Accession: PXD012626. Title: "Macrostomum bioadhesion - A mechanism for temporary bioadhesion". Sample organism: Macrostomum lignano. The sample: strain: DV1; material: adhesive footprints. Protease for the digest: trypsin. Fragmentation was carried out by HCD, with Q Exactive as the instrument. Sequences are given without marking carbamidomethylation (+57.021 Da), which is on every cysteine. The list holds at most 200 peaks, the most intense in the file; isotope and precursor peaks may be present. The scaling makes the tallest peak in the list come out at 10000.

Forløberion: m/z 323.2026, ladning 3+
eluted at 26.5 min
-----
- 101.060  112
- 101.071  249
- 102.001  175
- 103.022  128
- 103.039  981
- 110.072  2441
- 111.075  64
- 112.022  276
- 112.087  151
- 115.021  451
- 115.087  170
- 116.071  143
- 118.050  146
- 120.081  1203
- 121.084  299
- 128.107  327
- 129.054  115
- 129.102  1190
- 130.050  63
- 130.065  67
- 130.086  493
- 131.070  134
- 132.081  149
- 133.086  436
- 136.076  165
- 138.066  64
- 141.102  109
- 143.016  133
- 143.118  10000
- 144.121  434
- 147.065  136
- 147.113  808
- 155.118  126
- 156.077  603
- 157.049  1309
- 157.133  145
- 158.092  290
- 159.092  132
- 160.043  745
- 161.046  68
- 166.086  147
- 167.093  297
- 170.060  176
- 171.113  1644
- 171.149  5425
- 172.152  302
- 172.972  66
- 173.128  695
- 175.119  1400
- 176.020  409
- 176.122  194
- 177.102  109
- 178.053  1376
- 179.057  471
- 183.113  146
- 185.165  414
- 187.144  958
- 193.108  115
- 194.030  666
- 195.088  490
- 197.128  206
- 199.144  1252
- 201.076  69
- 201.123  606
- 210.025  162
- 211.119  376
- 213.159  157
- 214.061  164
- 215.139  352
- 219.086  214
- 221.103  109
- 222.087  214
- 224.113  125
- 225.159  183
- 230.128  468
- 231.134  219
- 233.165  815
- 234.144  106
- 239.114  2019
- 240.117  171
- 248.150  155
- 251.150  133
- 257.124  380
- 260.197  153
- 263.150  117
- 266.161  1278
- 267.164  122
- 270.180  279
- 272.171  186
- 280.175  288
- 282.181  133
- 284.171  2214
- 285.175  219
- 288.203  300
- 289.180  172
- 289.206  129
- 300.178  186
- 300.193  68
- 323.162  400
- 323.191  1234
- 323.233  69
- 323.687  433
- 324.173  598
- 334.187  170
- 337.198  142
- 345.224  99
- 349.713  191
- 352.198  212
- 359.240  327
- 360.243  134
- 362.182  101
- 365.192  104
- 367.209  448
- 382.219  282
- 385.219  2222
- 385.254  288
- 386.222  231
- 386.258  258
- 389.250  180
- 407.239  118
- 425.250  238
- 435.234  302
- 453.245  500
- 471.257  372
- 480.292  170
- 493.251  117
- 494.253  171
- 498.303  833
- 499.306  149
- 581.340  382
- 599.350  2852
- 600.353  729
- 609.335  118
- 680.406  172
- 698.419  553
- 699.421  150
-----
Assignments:
- y1+ +K, 147.113
- y2+ +H, 284.171
- y3+ +T, 385.219
- y4+ +I, 498.303
- y5+ +T, 599.350
- y5++, 300.178
- y6+ +V, 698.419
- y6++, 349.713
- b2+ +GL, 171.113
- b3+ +V, 270.180
- y1-H2O+, 129.102
- y1-NH3+, 130.086
- y2-H2O+, 266.161
- y3-H2O+, 367.209
- y4-H2O+, 480.292
- y5-H2O+, 581.340
- y6-H2O+, 680.406
- a2+, 143.118
- internal-VV-CO, 171.149
- internal-VT-CO, 173.128
- internal-VT-H2O, 183.113
- internal-LV-CO, 185.165
- internal-TI-CO, 187.144
- internal-TI-H2O, 197.128
- internal-VV, 199.144
- internal-VT, 201.123
- internal-TH-CO, 211.119
- internal-LV, 213.159
- internal-TI, 215.139
- internal-TH-H2O, 221.103
- internal-TH, 239.114
- internal-VVT-H2O, 282.181
- internal-VVT, 300.193
- internal-ITH-H2O, 334.187
- internal-ITH, 352.198
- internal-TITH, 453.245
- Imm-H, 110.072
- Imm-H M+1, 111.075
- a2+ M+1, 144.121
- internal-VV-CO M+1, 172.152
- internal-TH M+1, 240.117
- y2-H2O+ M+1, 267.164
- y2+ M+1, 285.175
- y3+ M+1, 386.222
- y4+ M+1, 499.306
- y5+ M+1, 600.353
- y6+ M+1, 699.421
Best candidate: GLVVTITHK
Posterior probability: 99%
Next best: none close
Theoretical neutral mass: 966.5862 Da | Mass error: -0.3 ppm | Share of listed intensity explained: 63% | Order taken from the database: G1-L2